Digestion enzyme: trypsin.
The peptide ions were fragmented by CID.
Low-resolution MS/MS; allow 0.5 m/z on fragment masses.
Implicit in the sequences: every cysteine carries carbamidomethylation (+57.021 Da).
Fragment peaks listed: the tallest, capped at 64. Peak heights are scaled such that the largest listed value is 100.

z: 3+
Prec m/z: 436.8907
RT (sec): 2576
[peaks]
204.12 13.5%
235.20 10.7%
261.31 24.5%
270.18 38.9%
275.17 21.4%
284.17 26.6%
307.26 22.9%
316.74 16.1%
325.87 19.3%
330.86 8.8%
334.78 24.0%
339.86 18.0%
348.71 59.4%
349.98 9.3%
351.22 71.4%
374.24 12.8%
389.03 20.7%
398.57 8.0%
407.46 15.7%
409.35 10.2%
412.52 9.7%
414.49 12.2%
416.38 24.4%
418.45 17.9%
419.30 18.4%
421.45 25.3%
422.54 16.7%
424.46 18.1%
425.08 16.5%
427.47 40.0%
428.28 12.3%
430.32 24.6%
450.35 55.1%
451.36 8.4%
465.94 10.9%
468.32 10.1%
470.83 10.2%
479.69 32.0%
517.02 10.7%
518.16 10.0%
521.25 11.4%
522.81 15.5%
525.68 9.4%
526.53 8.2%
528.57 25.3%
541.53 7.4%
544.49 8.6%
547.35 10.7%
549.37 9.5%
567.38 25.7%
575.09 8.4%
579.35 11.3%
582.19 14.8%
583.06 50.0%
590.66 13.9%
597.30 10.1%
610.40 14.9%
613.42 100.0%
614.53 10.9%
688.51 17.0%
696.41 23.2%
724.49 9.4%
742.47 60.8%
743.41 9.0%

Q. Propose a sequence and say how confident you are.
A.
- KHDSVEYVFGK	confident

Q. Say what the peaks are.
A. 204.12 -> y2 | 307.26 -> y5 2+ | 348.71 -> b6 2+ | 351.22 -> y3 | 421.45 -> y7 2+ or b7-H2O 2+ | 430.32 -> b7 2+ | 450.35 -> y4 | 451.36 -> y4 iso1 | 468.32 -> b4 | 479.69 -> b8 2+ | 567.38 -> b5 | 613.42 -> y5 | 614.53 -> y5 iso1 | 696.41 -> b6 | 742.47 -> y6 | 743.41 -> y6 iso1

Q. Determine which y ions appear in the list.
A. y2, y3, y4, y5 and y6.